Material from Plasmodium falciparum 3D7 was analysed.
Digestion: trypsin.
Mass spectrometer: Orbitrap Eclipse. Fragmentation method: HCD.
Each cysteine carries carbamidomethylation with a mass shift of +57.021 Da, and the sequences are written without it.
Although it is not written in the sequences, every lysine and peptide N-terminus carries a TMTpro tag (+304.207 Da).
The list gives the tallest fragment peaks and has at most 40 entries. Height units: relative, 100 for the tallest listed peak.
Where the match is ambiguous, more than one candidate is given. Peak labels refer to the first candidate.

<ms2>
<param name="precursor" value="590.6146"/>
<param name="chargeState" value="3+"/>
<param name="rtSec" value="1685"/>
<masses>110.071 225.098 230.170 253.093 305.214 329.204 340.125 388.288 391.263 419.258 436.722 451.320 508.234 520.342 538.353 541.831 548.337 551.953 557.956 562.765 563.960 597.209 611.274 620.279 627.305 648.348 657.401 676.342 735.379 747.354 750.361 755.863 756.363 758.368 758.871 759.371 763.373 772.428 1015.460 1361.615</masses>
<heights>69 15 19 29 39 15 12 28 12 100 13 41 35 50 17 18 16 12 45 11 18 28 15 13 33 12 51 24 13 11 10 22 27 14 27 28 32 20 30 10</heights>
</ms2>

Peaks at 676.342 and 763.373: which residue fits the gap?
Peak-to-peak difference 87.031; matches serine (S), residue mass 87.032.

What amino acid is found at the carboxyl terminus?
Lysine (K)

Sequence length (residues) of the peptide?
The peptide has 9 residues.

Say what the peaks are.
- y1 +K, 451.320
- b1 +N, 419.258
- b3 +PC, 676.342
- b4 +S, 763.373
- b6 +HD, 1015.460
- b6 2+, 508.234
- y2-H3PO4, 520.342
- y3-H3PO4, 657.401
- y3-H3PO4 2+, 329.204
- y4-H3PO4, 772.428
- y8-H3PO4 2+, 627.305
- b8-H3PO4 2+, 611.274
- a1, 391.263
- a3, 648.348
- a4, 735.379
- precursor-H3PO4 3+, 557.956
- int. SH, 225.098
- int. HD, 253.093
- int. SHD, 340.125
- int. PCSHD, 597.209
- H immonium, 110.071
- tag ion, 305.214

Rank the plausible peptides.
NPCSHDHS[Phospho]K
Reliability: 99%
Other possibilities: n/a